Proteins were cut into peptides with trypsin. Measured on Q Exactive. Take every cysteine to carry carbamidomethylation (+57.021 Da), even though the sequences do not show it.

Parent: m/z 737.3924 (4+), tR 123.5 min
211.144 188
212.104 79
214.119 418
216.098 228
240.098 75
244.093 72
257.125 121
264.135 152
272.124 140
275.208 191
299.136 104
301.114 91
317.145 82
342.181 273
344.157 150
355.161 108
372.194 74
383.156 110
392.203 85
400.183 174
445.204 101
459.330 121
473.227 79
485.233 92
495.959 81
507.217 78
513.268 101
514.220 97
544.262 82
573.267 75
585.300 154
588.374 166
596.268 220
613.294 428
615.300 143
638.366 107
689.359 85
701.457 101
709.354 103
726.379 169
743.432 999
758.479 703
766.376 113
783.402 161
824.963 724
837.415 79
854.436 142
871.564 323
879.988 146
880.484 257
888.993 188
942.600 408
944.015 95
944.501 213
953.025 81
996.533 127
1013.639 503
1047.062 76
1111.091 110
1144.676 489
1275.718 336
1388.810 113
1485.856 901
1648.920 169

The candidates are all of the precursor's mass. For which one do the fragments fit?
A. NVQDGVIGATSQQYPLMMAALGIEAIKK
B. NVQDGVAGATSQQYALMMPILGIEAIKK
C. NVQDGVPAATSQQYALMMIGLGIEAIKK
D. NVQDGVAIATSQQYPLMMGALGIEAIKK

A: NVQDGVIGATSQQYPLMMAALGIEAIKK.

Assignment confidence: near certain, 99%
Peaks accounted for: 743.432: y14^2, 1485.856: y14, 824.963: y15^2, 758.479: y7, 1013.639: y10, 1144.676: y11, 613.294: b6, 214.119: b2, 942.600: y9, 1275.718: y12, 871.564: y8, 342.181: b3, 880.484: y16-NH3^2, 216.098: internal-SQ, 596.268: b6-NH3, 944.501: y17-NH3^2, 275.208: y2, 211.144: internal-PL, 888.993: y16^2, 400.183: internal-VQDG, 1648.920: y15, 726.379: b7, 588.374: y5, 783.402: b8, 585.300: a6, 344.157: internal-SQQ, 879.988: y16-H2O^2, 615.300: internal-PLMMAA, 854.436: b9, 272.124: internal-DGV, 996.533: y18^2, 459.330: y4, 257.125: internal-QQ, 766.376: b8-NH3, 1388.810: y13, 1111.091: y21^2, 638.366: y12^2, 299.136: internal-TSQ-H2O, 709.354: b7-NH3, 445.204: internal-TSQQ, 701.457: y6, 944.015: y17-H2O^2, 301.114: internal-QDG, 544.262: internal-PLMMA, 317.145: internal-TSQ, 953.025: y17^2, 495.959: y14^3, 837.415: b9-NH3, 473.227: internal-PLMM, 507.217: internal-SQQY, 1047.062: y19^2, 244.093: internal-QD